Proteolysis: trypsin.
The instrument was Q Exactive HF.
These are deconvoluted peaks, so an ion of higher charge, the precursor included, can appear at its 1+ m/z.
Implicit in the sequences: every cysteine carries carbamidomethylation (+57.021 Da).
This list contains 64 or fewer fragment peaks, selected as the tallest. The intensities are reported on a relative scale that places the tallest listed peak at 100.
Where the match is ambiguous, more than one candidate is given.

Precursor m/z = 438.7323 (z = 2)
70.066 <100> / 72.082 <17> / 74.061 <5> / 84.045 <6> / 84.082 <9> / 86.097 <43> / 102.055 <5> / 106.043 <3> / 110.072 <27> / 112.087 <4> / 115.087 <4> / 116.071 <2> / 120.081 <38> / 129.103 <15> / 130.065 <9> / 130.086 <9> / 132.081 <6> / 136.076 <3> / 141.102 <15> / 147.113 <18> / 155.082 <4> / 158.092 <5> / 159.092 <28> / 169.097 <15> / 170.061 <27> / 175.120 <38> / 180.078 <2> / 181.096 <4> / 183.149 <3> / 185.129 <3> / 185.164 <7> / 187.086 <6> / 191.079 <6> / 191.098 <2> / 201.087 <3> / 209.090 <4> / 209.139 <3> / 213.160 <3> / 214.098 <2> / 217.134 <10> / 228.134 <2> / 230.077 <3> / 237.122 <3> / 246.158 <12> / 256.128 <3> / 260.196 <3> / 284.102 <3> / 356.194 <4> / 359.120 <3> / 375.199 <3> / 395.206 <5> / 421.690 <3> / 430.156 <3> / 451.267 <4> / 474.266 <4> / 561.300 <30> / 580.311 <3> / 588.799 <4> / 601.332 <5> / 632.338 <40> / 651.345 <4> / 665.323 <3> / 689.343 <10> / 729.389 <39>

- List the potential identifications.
  FPASVEAR - 99%

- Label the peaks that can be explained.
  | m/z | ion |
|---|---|
| 70.066 | imm. P |
| 632.338 | y6 |
| 729.389 | y7 |
| 175.120 | y1 |
| 120.081 | imm. F |
| 561.300 | y5 |
| 72.082 | imm. V |
| 141.102 | internal PA-CO |
| 169.097 | internal PA |
| 246.158 | y2 |
| 217.134 | a2 |
| 84.045 | imm. E-H2O |
| 158.092 | y1-NH3 |
| 102.055 | imm. E |
| 474.266 | y4 |
| 112.087 | imm. R-NH3 |
| 356.194 | y7-H2O++ |
| 201.087 | internal EA |
| 256.128 | internal PAS |
| 375.199 | y3 |

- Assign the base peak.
  m/z 70.066, ion imm. P, the immonium ion of proline.